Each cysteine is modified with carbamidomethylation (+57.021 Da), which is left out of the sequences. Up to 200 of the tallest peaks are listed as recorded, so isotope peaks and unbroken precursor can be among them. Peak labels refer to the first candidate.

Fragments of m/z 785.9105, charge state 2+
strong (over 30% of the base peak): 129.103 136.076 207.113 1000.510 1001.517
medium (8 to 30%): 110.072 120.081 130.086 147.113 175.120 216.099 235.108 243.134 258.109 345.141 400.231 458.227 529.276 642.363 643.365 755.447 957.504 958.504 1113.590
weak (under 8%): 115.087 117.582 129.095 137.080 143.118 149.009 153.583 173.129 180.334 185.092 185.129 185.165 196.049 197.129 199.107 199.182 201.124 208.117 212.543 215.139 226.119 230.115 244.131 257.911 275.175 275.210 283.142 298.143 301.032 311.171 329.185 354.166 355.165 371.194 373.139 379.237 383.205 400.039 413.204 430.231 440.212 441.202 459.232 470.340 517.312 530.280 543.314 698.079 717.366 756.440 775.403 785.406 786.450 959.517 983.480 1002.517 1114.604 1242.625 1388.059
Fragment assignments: 173.129 a2 | 175.120 y1 | 201.124 b2 | 311.171 b3-H2O | 329.185 b3 | 345.141 internal SQE | 355.165 internal PQE | 371.194 internal QEI | 430.231 a4 | 440.212 b4-H2O | 441.202 b4-NH3 | 458.227 b4 | 459.232 b4 13C | 517.312 y4 | 775.403 y6 | 983.480 y8-NH3 | 1000.510 y8 | 1001.517 y8 13C | 1002.517 y8 13C2 | 1113.590 y9 | 1242.625 y10
Proposed peptide: ISQEIPQEEIQTR
P(correct): 0.99
Modifications: none | Formula: C66H111N19O25 | Error: +4.2 ppm | Matched intensity: 35% | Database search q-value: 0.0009 | Observed mass: 1569.806 Da

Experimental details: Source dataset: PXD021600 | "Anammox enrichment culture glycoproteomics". Species in the dataset: Candidatus Kuenenia stuttgartensis and Candidatus Brocadia sapporoensis. Recorded for this sample: material: enrichment culture biomass. Enzymatic digestion was performed using trypsin. Acquisition: HCD on Q Exactive.